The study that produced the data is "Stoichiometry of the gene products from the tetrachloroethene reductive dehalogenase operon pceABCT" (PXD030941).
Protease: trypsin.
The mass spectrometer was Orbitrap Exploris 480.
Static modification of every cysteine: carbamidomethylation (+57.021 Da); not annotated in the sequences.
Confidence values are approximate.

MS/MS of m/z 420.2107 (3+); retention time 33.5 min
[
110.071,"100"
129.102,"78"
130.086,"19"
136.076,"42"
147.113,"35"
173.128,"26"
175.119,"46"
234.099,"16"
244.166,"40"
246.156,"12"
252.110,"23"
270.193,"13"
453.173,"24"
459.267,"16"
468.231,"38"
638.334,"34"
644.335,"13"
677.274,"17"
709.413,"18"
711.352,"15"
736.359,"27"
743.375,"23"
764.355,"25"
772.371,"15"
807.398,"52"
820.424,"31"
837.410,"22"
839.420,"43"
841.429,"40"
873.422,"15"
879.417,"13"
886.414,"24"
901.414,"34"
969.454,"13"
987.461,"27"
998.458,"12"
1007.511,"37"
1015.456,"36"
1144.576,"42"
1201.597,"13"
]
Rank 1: GGHSIYDREPK (prob. 0.99)
Modified residues: none; Elemental formula: C54H83N17O18; Monoisotopic mass: 1257.6102 Da; Share of listed intensity explained: 51%; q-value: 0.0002; Observed mass: 1257.610 Da; Peptide ends: one end was not made by the enzyme; Stretches of unproven order: S4-I5, D7-R8
Assigned peaks: 147.11 -> y1 | 244.17 -> y2 | 644.34 -> y5 | 807.40 -> y6 | 1007.51 -> y8 | 1144.58 -> y9 | 1201.60 -> y10 | 252.11 -> b3 | 886.41 -> b8 | 1015.46 -> b9 | 129.10 -> y1-H2O | 130.09 -> y1-NH3 | 234.10 -> b3-H2O | 987.46 -> a9 | 110.07 -> Imm-H | 136.08 -> Imm-Y